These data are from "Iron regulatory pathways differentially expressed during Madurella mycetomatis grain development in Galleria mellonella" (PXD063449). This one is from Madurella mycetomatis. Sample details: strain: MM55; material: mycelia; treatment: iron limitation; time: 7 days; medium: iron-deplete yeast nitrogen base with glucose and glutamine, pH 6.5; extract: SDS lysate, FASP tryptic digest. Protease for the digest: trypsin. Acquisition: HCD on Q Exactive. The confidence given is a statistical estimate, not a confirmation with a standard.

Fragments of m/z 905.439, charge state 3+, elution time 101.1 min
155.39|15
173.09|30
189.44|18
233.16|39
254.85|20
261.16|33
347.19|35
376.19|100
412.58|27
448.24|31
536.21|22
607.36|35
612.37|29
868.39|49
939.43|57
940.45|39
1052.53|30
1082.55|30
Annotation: 347.19: y3, 448.24: y4, 868.39: y8, 939.43: y9, 1052.53: y10
Leading candidate: SVTEQGALDEFLATAELAGTDFTAEK - 0.60